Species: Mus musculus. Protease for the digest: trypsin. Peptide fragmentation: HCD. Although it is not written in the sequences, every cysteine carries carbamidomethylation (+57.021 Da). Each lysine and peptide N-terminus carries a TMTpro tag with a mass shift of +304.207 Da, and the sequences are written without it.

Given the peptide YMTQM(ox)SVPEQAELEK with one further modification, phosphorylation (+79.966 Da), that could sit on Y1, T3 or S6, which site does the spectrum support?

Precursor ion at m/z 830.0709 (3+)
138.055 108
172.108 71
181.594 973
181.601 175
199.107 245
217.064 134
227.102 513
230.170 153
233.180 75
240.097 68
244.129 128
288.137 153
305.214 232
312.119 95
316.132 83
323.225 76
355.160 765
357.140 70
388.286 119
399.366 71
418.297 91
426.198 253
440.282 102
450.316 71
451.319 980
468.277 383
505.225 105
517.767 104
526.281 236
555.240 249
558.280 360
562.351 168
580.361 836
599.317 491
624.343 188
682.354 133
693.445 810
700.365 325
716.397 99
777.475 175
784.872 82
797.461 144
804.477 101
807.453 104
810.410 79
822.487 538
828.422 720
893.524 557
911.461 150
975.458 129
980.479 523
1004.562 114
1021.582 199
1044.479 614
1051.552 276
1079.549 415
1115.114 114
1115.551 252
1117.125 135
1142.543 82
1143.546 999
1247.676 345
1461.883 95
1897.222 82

Site assignment: S6 (YMTQM(ox)S(ph)VPEQAELEK). Agreement with b3 at 700.365, b4 at 828.422 and b5 at 975.458 is found for S6 but not for T3. The modification must be on S6, not on Y1, to fit b1 at 468.277, b2 at 599.317 and b4 at 828.422.

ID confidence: 0.99
Annotation: 451.319 is y1, 580.361 is y2, 693.445 is y3, 822.487 is y4, 893.524 is y5, 1021.582 is y6, 1247.676 is y8, 624.343 is y8^2+, 468.277 is b1, 599.317 is b2, 700.365 is b3, 828.422 is b4, 975.458 is b5, 562.351 is y2-H2O, 804.477 is y4-H2O, 1004.562 is y6-NH3, 682.354 is b3-H2O, 810.410 is b4-H2O, 911.461 is b5-CH4SO, 1044.479 is b6-H3PO4, 1143.546 is b7-H3PO4, 440.282 is a1, 199.107 is int. PE-CO, 227.102 is int. PE, 355.160 is int. PEQ, 426.198 is int. PEQA, 555.240 is int. PEQAE, 305.214 is cleaved tag